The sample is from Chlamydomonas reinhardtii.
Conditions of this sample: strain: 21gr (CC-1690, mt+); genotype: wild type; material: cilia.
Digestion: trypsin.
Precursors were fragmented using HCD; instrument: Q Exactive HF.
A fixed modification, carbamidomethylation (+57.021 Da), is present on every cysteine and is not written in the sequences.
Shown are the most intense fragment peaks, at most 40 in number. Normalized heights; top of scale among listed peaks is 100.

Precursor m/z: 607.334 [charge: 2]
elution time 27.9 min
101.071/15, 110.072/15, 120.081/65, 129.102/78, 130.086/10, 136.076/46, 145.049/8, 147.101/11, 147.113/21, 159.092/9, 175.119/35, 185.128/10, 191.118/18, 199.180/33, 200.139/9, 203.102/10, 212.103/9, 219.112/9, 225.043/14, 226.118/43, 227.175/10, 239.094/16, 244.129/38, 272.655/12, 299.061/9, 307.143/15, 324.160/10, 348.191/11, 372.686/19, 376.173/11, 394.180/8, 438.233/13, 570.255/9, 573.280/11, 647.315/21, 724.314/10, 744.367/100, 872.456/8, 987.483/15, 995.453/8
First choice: LLDKPPPYDR
How sure: confident, 99%
Molecular formula: C56H88N14O16
Theoretical neutral mass: 1212.6503 Da
Cleavages seen: 5 of 9
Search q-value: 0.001
Organism: Chlamydomonas reinhardtii
Precursor neutral mass: 1212.653 Da
Fragment annotation:
101.071/15 ?, 110.072/15 ?, 120.081/65 ?, 129.102/78 ?, 130.086/10 ?, 136.076/46 Y immonium, 145.049/8 ?, 147.101/11 ?, 147.113/21 ?, 159.092/9 ?, 175.119/35 y1, 185.128/10 ?, 191.118/18 ?, 199.180/33 a2, 200.139/9 ?, 203.102/10 ?, 212.103/9 ?, 219.112/9 ?, 225.043/14 ?, 226.118/43 ?, 227.175/10 b2, 239.094/16 ?, 244.129/38 ?, 272.655/12 ?, 299.061/9 ?, 307.143/15 ?, 324.160/10 y5^2+, 348.191/11 ?, 372.686/19 y6^2+, 376.173/11 ?, 394.180/8 ?, 438.233/13 internal-DKPP, 570.255/9 internal-PPPYD, 573.280/11 ?, 647.315/21 y5, 724.314/10 ?, 744.367/100 y6, 872.456/8 y7, 987.483/15 y8, 995.453/8 ?